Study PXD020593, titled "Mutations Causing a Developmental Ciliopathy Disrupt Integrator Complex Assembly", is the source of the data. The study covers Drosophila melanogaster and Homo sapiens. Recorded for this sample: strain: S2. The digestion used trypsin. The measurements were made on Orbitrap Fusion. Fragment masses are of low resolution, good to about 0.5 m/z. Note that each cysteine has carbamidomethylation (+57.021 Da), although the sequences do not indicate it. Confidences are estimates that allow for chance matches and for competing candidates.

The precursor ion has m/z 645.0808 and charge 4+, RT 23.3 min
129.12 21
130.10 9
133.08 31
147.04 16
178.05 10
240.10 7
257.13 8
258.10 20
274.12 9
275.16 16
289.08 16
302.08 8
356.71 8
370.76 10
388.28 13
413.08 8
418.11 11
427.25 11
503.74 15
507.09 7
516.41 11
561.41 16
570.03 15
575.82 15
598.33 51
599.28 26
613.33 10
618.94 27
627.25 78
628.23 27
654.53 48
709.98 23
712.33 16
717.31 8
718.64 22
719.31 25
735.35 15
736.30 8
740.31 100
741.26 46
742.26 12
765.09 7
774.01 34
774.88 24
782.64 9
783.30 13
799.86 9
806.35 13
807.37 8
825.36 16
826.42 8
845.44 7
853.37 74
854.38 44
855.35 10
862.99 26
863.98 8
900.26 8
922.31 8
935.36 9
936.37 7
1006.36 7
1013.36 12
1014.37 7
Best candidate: LRDIEILCQEADDAEAHPIIQK
How sure: secure, 99%
Intensity explained: 75%
Bonds covered: 16 of 21
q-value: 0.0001
Order not shown by the fragments: L1-E5, P18-I19
Identified fragments: y1+ at 147.04; y2+ at 275.16; y3+ at 388.28; y5+ at 598.33; y6+ at 735.35; y7+ at 806.35; y8+ at 935.36; y9+ at 1006.36; y9++ at 503.74; y10++ at 561.41; y11++ at 618.94; y11+++ at 413.08; y12++ at 654.53; y13++ at 719.31; y14++ at 783.30; y15++ at 862.99; y15+++ at 575.82; y16+++ at 613.33; b5+ at 627.25; b6+ at 740.31; b6++ at 370.76; b7+ at 853.37; b7++ at 427.25; b8+ at 1013.36; b8++ at 507.09; b16++ at 922.31; y2-H2O+ at 257.13; y2-NH3+ at 258.10; y6-H2O+ at 717.31; y13-H2O++ at 709.98; y14-H2O++ at 774.01; a6+ at 712.33; y5+ iso1 at 599.28; b5+ iso1 at 628.23; y6+ iso1 at 736.30; b6+ iso1 at 741.26; y7+ iso1 at 807.37; b7+ iso1 at 854.38; b8+ iso1 at 1014.37